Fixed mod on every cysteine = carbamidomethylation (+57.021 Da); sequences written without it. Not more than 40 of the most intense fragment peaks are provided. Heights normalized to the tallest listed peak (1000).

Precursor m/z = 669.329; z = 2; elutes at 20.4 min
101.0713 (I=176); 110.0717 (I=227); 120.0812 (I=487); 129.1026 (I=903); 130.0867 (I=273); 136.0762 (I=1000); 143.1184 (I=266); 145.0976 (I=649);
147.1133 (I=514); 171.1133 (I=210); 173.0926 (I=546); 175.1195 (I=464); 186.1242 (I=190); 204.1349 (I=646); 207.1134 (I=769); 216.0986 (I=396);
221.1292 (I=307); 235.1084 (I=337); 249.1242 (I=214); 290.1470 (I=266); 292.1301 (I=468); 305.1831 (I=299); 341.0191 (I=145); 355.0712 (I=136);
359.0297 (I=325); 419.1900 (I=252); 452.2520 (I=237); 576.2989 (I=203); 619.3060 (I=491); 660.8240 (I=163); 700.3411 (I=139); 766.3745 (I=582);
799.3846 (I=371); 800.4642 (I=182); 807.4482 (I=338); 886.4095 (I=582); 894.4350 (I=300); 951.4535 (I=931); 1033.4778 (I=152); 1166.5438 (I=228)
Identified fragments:
y1: 147.11
y2: 204.13
y3: 305.18
y4: 452.25
y8: 894.44
y10²⁺: 576.30
b8: 886.41
b9: 1033.48
y1-H2O: 129.10
y1-NH3: 130.09
y2-H2O: 186.12
parent-NH3²⁺: 660.82
imm(F): 120.08
Match: GETRPMVDFTGK
ID confidence: firm
Competing matches: n/a
PTMs: none; Molecular formula: C57H92N16O19S; Monoisotopic mass: 1336.6445 Da; Intensity explained: 32%; Cleavages seen: 6 of 11; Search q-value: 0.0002; Residues the ladder does not order: G1-E2, T3-R4, P5-D8
Probably co-isolated: TASQGQFSIEDR (2+), giving b2 173.09, y1 175.12, y2 290.15, y3 419.19, y5 619.31, y6 766.37, y8 951.45, y10 1166.54

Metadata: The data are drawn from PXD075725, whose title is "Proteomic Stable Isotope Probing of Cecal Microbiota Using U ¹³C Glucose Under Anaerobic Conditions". The sample: organism: mouse cecal microbiota; treatment: 100% U-13C glucose labelling; medium: deoxygenated M9 medium with 0.3 g/L sodium thioglycolate; setting: anaerobic incubation. Peptides were produced with trypsin as the protease. These are HCD spectra acquired on Orbitrap Fusion Lumos.